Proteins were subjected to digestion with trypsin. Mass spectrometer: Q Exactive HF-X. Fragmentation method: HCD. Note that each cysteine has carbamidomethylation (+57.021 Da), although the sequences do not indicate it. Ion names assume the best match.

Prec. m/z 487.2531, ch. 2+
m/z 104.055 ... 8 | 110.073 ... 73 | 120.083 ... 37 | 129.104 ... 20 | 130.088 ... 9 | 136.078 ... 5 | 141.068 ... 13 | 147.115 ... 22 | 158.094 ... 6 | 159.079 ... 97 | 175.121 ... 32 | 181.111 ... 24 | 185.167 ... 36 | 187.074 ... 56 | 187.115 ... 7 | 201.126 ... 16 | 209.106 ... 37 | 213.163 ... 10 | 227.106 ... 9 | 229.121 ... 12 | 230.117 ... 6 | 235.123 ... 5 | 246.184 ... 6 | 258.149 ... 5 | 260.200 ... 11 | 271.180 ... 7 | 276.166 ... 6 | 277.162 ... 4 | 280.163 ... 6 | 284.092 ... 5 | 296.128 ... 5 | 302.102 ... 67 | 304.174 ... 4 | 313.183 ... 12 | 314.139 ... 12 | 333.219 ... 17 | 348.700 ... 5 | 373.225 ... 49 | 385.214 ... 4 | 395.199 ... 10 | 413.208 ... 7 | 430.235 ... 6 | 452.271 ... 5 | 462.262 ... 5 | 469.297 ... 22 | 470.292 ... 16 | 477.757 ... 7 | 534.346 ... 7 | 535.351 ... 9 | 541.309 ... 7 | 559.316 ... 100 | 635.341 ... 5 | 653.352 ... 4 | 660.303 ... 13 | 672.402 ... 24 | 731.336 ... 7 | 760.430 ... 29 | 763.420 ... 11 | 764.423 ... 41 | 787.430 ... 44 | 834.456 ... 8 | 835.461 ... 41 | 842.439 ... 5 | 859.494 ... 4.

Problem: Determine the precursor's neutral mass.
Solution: 972.492 Da, found by subtracting 1.00728 from the m/z and multiplying the difference by 2.

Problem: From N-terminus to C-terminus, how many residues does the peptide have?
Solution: It has 9 residues.

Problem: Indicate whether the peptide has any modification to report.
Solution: No reportable modification.

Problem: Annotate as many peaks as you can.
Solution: y_1-H2O+ (129.104) | y_1-NH3+ (130.088) | y_1+ (147.115) | a_2+ (159.079) | b_2+ (187.074) | y_2+ (246.184) | y_5++ (280.163) | b_3-H2O+ (284.092) | internal-PES-H2O (296.128) | b_3+ (302.102) | internal-PES (314.139) | y_3+ (333.219) | y_7-H2O++ (385.214) | internal-PESV (413.208) | y_4+ (462.262) | y_5-H2O+ (541.309) | y_5+ (559.316) | y_6+ (672.402) | y_7+ (787.430)

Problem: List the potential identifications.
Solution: DADLPESVK
Estimated confidence: secure
Other possibilities: none in contention